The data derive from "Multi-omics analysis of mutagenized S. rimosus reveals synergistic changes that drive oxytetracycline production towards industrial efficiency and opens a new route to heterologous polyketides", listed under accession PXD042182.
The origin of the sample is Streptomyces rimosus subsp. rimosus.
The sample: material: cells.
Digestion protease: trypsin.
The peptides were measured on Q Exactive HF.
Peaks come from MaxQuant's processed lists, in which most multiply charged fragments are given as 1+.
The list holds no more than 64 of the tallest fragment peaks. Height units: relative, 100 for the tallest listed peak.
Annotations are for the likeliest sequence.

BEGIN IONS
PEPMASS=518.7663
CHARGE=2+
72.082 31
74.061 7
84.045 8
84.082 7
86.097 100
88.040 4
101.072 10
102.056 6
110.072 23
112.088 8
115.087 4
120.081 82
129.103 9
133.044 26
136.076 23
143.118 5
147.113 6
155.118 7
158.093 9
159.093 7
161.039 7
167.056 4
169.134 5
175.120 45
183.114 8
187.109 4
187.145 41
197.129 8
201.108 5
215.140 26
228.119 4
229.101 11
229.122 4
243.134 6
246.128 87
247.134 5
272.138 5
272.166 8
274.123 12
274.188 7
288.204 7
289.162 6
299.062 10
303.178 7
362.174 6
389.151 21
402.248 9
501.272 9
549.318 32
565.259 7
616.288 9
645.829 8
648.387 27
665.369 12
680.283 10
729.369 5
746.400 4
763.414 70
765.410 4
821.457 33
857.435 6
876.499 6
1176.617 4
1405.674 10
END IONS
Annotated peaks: 175.120: y1 +R; 289.162: y2 +N; 402.248: y3 +L; 549.318: y4 +F; 648.387: y5 +V; 763.414: y6 +D; 876.499: y7 +L; 274.123: b2 +C[+57.0215]L; 389.151: b3 +D; 158.093: y1-17; 272.138: y2-17; 133.044: a1; 246.128: a2; 362.174: internal DVF; 72.082: imm(V); 86.097: imm(L/I); 88.040: imm(D); 112.088: imm(R-17); 120.081: imm(F)
Plausible peptides:
1. C[+57.0215]LDVFLNR (prob. 99%)
Molecular formula: C45H73N13O13S; Calculated mass: 1035.5172 Da; Error: +0.9 ppm; Share of listed intensity explained: 58%; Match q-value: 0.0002; From protein: D-lactate dehydrogenase (ldhA, A0ABY3Z962); Protein's organism: Streptomyces rimosus; Order taken from the database: none